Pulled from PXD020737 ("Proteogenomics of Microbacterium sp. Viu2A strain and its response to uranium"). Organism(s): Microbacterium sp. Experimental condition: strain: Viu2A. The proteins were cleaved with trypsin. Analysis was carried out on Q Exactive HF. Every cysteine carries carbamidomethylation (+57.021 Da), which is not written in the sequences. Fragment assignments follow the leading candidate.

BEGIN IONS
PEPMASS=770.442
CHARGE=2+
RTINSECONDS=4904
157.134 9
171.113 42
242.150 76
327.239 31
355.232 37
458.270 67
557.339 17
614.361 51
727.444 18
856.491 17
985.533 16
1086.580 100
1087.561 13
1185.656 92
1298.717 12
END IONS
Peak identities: 171.113: b2, 242.150: b3, 327.239: a4, 355.232: b4, 458.270: y4, 557.339: y5, 614.361: y6, 727.444: y7, 856.491: y8, 985.533: y9, 1086.580: y10, 1185.656: y11, 1298.717: y12
Candidate peptides:
1. VAAIVTEELGVPVSR (confident, 99%)
Chemical formula: C68H118N18O22
Calculated mass: 1538.8668 Da
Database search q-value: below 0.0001
Residues whose order the peaks leave open: V1-A2, P12-R15